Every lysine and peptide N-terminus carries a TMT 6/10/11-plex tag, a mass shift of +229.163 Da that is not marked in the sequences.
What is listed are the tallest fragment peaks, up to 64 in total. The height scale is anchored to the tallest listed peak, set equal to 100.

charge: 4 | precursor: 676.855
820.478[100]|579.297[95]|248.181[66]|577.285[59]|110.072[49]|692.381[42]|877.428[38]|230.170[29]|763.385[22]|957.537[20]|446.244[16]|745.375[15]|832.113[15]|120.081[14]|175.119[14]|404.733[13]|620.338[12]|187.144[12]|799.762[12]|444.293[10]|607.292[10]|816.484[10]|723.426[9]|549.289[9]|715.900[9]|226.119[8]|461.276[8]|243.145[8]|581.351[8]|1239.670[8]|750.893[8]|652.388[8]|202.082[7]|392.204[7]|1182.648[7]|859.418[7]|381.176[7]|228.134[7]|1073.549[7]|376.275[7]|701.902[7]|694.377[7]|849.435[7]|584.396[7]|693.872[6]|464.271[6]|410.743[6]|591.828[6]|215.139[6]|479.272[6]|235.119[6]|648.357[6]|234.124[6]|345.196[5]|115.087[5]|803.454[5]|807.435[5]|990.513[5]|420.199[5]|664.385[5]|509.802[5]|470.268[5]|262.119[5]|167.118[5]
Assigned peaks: 175.119 y1 +R, 444.293 y4 +GVL, 581.351 y5 +H, 652.388 y6 +A, 723.426 y7 +A, 820.478 y8 +P, 410.743 y8++, 957.537 y9 +H, 479.272 y9++, 1182.648 y11 +PQ, 591.828 y11++, 1239.670 y12 +G, 620.338 y12++, 693.872 y13++ +F, 750.893 y14++ +N, 807.435 y15++ +L, 345.196 b1 +D, 446.244 b2 +T, 577.285 b3 +M, 763.385 b5 +VS, 877.428 b6 +N, 990.513 b7 +L, 803.454 y8-NH3, 745.375 b5-H2O, 859.418 b6-H2O, 1073.549 b8-H2O, 549.289 a3, 849.435 a6, 187.144 internal-LT-CO, 202.082 internal-SN, 215.139 internal-LT, 226.119 internal-PQ, 228.134 internal-NL, 234.124 internal-NF-CO, 235.119 internal-HP, 262.119 internal-NF, 420.199 internal-GPQH, 110.072 immonium H, 120.081 immonium F, 230.170 intact tag, 694.377 y13++ M+1
Peptide candidates: {"DTMVSNLTLNFGPQHPAAHGVLR": "confident"}
Chemical formula: C116[13C]4H191N34[15N]O34S; Bonds covered: 18 of 22; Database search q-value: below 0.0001; Precursor neutral mass: 2703.391 Da; Order not shown by the fragments: V4-S5, P13-Q14, G20-L22

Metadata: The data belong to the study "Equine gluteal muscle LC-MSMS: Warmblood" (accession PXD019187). Derived from Equus caballus. Recorded for this sample: strain: Warmblood; material: gluteus medius muscle; mixed groups: myofibrillar myopathy and control horses in one TMT10 set; extract: RIPA buffer protein extract, tryptic peptides. Peptides were produced with trypsin as the protease. Run on Q Exactive HF.